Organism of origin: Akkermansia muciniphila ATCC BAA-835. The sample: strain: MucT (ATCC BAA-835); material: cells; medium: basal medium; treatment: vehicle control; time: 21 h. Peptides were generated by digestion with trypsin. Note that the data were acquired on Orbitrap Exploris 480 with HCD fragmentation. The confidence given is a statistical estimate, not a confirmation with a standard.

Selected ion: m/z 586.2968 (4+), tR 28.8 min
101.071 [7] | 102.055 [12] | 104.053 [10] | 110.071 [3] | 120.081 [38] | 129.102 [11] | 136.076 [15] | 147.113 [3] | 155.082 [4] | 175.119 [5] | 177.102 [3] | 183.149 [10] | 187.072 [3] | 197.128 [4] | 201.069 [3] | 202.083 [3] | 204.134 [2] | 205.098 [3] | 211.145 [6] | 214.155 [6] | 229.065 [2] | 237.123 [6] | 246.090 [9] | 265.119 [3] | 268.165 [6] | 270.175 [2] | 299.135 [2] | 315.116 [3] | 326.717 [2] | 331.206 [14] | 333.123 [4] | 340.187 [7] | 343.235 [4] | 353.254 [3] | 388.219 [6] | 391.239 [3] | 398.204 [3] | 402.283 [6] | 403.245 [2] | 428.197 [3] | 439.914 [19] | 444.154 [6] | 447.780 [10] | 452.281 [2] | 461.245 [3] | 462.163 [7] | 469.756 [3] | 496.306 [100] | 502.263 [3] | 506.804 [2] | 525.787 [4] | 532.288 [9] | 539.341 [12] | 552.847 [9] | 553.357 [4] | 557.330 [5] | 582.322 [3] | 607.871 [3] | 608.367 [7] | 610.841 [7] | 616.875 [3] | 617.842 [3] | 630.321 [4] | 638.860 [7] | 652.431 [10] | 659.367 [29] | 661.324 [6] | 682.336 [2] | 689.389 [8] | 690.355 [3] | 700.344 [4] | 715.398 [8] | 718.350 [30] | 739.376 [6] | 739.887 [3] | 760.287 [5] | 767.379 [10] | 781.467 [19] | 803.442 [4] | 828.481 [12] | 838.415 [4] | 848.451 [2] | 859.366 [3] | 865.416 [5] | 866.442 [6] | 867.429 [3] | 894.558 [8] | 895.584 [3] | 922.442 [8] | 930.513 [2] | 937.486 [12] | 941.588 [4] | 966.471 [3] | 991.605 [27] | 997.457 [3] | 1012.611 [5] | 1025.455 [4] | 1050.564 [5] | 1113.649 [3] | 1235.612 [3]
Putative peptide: RVFEEGFGCPGLIAVHQNPSGK (very strong, 99%)
Error: -2.4 ppm | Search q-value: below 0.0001 | Source protein: Ketol-acid reductoisomerase (NADP(+)) (ilvC, B2URB8) | Residues: 137-158 | Taxon: Akkermansia muciniphila | Neutral mass: 2341.158 Da
Identified fragments: {"imm. Q": 101.07, "imm. E": 102.06, "imm. H": 110.07, "b2-NH3(2+)": 120.08, "y1-H2O": 129.10, "y1": 147.11, "y2": 204.13, "internal PGL": 268.17, "internal NPS": 299.14, "y4": 388.22, "b3": 403.25, "y13(3+)": 439.91, "y5": 502.26, "y10(2+)": 525.79, "b4": 532.29, "y12(2+)": 610.84, "y6": 630.32, "y13(2+)": 659.37, "b5": 661.32, "a6": 690.36, "b6-H2O": 700.34, "b6": 718.35, "y15(2+)": 739.38, "y7": 767.38, "b7": 865.42, "y8": 866.44, "b8": 922.44, "y9": 937.49, "a9": 997.46, "b9": 1025.46, "y10": 1050.56}
Likely also present: MNSEPSNVVKFYNGEQIPLELHKVR, charge 5, m/z 586.51; its peaks: y1 175.12, b2 246.09, b3 333.12, y3 402.28, b4 462.16, y4 539.34, b7 760.29, y6 781.47, b8 859.37, y7 894.56, y8 991.61